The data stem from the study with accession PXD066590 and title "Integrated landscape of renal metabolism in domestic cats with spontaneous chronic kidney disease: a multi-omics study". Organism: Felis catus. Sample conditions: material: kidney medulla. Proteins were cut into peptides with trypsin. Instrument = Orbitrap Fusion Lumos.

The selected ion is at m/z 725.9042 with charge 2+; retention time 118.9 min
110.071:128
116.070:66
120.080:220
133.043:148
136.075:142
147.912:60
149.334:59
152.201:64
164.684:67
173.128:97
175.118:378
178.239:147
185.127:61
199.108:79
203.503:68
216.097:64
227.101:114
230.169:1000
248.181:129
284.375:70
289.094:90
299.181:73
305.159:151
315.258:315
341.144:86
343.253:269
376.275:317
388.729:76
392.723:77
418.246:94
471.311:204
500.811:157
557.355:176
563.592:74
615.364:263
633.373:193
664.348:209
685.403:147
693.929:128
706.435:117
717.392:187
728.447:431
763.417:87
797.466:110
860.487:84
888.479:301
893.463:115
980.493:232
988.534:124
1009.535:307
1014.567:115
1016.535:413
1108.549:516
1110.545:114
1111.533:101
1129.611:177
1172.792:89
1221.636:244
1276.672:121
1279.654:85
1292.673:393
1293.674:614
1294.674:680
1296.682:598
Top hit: (tmt)-LQSGIC(cam)QLFR
Estimated confidence: 99%
Elemental formula: C61[13C]4H108N17[15N]O17S
Monoisotopic mass: 1449.7965 Da
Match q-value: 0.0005
Source protein: Aspartate--tRNA ligase, cytoplasmic (DARS1, A0ABI7YHC1)
Protein's organism: Felis catus
Precursor neutral mass: 1449.794 Da
Order not fixed by the main ion series: none
Assigned peaks: 230.169 [cleaved tag]; 1108.549 [y9]; 728.447 [b5]; 1016.535 [b7]; 175.118 [y1]; 315.258 [a1]; 888.479 [b6]; 343.253 [b1]; 615.364 [b4]; 980.493 [y8]; 120.080 [immonium F]; 471.311 [b2]; 717.392 [precursor-NH3 2+]; 1129.611 [b8]; 305.159 [y2-NH3]; 133.043 [immonium C(cam)]; 893.463 [y7]; 418.246 [y3-NH3]; 860.487 [a6]